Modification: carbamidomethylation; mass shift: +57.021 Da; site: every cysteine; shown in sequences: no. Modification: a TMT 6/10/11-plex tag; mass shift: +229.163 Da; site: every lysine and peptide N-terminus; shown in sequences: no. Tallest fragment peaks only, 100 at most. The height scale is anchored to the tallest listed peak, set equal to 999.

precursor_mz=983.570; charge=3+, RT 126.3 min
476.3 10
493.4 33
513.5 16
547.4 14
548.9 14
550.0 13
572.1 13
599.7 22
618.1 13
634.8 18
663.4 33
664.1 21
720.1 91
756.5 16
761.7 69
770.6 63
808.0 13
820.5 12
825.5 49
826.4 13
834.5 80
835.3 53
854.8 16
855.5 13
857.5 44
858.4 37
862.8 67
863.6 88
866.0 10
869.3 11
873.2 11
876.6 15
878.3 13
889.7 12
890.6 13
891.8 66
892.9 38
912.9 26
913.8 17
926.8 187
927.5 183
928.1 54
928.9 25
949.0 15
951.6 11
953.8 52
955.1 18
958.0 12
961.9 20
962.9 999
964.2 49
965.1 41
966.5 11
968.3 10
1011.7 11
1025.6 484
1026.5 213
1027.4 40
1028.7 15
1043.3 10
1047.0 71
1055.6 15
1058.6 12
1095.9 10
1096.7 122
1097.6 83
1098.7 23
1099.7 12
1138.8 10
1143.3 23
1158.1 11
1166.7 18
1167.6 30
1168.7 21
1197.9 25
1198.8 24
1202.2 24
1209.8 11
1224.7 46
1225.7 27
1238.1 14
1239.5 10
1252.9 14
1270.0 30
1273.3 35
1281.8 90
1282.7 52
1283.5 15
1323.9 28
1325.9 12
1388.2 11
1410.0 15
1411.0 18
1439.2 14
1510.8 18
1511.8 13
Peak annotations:
  857.5 y9
  1025.6 y11
  1167.6 y13
  1224.7 y14
  1281.8 y15
  493.4 b5++
  1197.9 b7
  720.1 b10++
  770.6 b11++
  891.8 b14++
  927.5 b15++
  962.9 b16++
  1096.7 y12 or y24++
  1026.5 y11 M+1
  1168.7 y13 M+1
  1225.7 y14 M+1
  1282.7 y15 M+1
Proposed peptide: KVALDIVAGLTQGGAAPAPAAAAATER - confident
Modified residues: only the fixed ones
Explained intensity: 56%
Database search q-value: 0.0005
From protein: NAD(P) transhydrogenase, mitochondrial (PAPYR_8461, B0F474)
Observed mass: 2947.688 Da

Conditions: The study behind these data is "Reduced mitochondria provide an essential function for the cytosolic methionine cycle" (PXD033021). The sample was sourced from Paratrimastix pyriformis. Sample conditions: material: cells; tmt channels: differential centrifugation subcellular fractions (LOPIT). Proteins were proteolysed with trypsin. Instrument = Orbitrap Fusion; fragmentation = CID. MS2 resolution: low (0.5 m/z tolerance).